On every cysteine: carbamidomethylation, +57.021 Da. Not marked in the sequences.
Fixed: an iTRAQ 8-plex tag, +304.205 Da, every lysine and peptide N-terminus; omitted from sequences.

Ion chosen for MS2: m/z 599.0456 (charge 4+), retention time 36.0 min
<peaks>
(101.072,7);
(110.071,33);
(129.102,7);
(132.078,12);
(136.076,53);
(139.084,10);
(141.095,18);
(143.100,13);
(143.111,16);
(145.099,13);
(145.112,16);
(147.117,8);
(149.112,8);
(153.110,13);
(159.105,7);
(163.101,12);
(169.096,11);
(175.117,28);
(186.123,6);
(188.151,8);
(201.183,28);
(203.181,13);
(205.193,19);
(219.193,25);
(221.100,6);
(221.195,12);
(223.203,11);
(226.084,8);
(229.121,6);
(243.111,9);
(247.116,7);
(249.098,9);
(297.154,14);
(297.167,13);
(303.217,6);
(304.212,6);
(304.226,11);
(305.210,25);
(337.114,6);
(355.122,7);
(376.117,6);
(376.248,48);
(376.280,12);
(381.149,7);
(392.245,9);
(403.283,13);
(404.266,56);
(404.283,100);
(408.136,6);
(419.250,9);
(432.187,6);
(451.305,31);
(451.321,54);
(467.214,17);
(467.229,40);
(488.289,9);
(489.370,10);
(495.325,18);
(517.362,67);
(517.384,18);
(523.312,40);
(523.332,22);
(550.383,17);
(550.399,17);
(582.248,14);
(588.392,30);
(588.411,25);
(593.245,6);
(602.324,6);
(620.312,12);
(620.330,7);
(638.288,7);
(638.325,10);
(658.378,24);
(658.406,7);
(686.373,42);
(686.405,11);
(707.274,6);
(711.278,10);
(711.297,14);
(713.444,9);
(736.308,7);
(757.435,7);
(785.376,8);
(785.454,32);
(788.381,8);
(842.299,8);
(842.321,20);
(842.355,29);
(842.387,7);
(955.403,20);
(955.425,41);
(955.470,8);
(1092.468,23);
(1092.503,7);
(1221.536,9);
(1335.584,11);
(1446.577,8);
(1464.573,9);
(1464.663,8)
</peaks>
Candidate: VLAVNQENEHLMEDYER
Estimated probability: 0.99
PTMs: only the fixed ones
Chemical formula: C95[13C]7H161N28[15N]O35S
Intensity explained: 31%
Bonds covered: 12 of 16
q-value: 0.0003
Order taken from the database: V4-E7, Y15-E16
Assigned peaks:
ion	m/z
immonium Q	101.072
immonium H	110.071
immonium Y	136.076
y1	175.117
int. MED	376.117
a1	376.280
b1	404.283
y3	467.229
a2	489.370
b2	517.362
y4	582.248
b3	588.411
y5	711.297
y6	842.321
y7	955.425
b14-NH3++	955.470
y8	1092.468
y9	1221.536
y10	1335.584
y11-H2O	1446.577

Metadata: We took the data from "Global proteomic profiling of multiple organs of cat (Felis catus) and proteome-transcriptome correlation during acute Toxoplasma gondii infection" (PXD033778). Sample organism: Felis catus. Conditions of this sample: time: 7 days post-infection. For digestion, trypsin was used. Measurements were performed with TripleTOF 5600 as the instrument.